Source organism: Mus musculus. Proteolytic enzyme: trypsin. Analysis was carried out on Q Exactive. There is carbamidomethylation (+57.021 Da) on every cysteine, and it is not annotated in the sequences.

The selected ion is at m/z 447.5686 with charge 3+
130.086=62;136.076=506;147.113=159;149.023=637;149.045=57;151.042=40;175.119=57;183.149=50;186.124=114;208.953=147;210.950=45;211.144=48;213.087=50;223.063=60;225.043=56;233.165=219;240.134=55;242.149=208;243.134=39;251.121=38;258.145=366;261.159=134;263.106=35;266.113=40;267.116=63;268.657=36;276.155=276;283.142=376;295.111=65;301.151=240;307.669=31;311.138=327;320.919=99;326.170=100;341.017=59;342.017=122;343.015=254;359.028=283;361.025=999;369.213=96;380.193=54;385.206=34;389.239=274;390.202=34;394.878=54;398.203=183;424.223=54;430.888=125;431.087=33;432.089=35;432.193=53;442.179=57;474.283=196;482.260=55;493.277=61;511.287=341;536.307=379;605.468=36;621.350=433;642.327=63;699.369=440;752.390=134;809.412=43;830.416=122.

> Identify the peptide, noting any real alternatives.
GKDPLMYFIEK (99%)

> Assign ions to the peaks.
147.113,y1 +K
276.155,y2 +E
389.239,y3 +I
536.307,y4 +F
268.657,y4++
699.369,y5 +Y
830.416,y6 +M
186.124,b2 +GK
301.151,b3 +D
398.203,b4 +P
511.287,b5 +L
642.327,b6 +M
130.086,y1-NH3
258.145,y2-H2O
283.142,b3-H2O
380.193,b4-H2O
493.277,b5-H2O
183.149,internal PL-CO
211.144,internal PL
213.087,internal DP
233.165,internal FI-CO
243.134,internal IE
261.159,internal FI
267.116,internal MY-CO
295.111,internal MY
311.138,internal YF
326.170,internal DPL
390.202,internal FIE
424.223,internal YFI
442.179,internal MYF
136.076,immonium Y

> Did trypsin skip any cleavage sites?
Total missed: 1 (after K2).

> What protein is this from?
Myomesin 2 (Myom2, Q14BI5), residues 538 to 548.

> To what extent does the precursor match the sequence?
Theoretical m/z 447.5688; mass error -0.5 ppm.